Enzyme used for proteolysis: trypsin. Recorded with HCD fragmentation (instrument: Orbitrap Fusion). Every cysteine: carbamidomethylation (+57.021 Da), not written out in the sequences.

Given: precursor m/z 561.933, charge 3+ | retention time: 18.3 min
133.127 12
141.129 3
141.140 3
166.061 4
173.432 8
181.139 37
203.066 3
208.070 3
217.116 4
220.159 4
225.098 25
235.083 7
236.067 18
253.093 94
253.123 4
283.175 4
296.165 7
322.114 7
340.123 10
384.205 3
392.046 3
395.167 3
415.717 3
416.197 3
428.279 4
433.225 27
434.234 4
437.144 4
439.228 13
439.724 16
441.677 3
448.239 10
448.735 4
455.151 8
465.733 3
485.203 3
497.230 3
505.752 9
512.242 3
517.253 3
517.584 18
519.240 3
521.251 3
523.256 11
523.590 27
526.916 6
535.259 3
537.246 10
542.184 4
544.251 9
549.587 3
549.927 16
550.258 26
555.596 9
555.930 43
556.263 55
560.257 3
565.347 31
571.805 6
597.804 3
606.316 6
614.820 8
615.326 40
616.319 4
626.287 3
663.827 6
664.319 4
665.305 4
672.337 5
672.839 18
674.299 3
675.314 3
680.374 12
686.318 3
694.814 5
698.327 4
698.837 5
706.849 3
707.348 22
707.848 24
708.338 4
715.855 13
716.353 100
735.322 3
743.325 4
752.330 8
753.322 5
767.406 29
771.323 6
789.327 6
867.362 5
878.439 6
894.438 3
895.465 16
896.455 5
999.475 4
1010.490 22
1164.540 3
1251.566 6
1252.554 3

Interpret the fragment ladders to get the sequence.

The precursor has m/z 561.933 and charge 3+, which gives a neutral mass of 1682.777 Da.

y series, read from the C-terminus, starting from water plus a proton (19.018):
y1 181.139: +162.121 = R(+6.02)
y2 296.165: +115.026 = D
y3 433.225: +137.060 = H
y4 565.347: +132.122 = K(+4.03)
y5 680.374: +115.027 = D
y6 767.406: +87.032 = S
y7 895.465: +128.059 = Q
y8 1010.490: +115.025 = D
Gap between the last y ion and the whole peptide (MH+): 673.29 = an unassigned stretch

Reading the b ions from the N-terminus, with a proton (1.007) as the start:
b2 253.093: +252.086 = possibly D + H
b3 340.123: +87.030 = S
b4 455.151: +115.028 = D
b5 542.184: +87.033 = S
b6 674.299: +132.115 = K(+4.03)
b7 789.327: +115.028 = D
b ion 1251.566: +462.239 = an unassigned stretch
Spacing between the final b ion and MH+ minus water: 414.21 = an unassigned stretch

Putting the steps together: [252.086 Da]SDSK[Label:2H(4)]DQSDK[Label:2H(4)]HDR[Label:13C(6)]. This is not a full sequence.

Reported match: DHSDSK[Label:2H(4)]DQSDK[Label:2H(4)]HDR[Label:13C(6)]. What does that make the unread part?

DH accounts for the 252.086 gap (calc. 252.086).
Whole peptide: calculated 1682.779 Da, measured 1682.777.

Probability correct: 0.99
Explained peaks: 181.139 is y1; 203.066 is internal SD; 217.116 is y3^2; 220.159 is internal SK[Label:2H(4)]; 225.098 is a2; 235.083 is b2-18; 253.093 is b2; 283.175 is y4^2; 296.165 is y2; 322.114 is b3-18; 340.123 is b3; 384.205 is y6^2; 395.167 is b7^2; 416.197 is y3-17; 433.225 is y3; 437.144 is b4-18; 439.228 is y7-18^2; 439.724 is y7-17^2; 448.239 is y7^2; 455.151 is b4; 497.230 is y8-17^2; 505.752 is y8^2; 523.590 is y13^3; 542.184 is b5; 555.930 is p-18^3; 556.263 is p-17^3; 565.347 is y4; 571.805 is y9^2; 606.316 is y10-18^2; 615.326 is y10^2; 626.287 is b11^2; 663.827 is y11-18^2; 664.319 is y11-17^2; 672.839 is y11^2; 674.299 is b6; 680.374 is y5; 694.814 is b12^2; 707.348 is y12-18^2; 707.848 is y12-17^2; 716.353 is y12^2; 743.325 is b13-18^2; 752.330 is b13^2; 767.406 is y6; 771.323 is b7-18; 789.327 is b7; 878.439 is y7-17; 895.465 is y7; 1010.490 is y8; 1251.566 is b11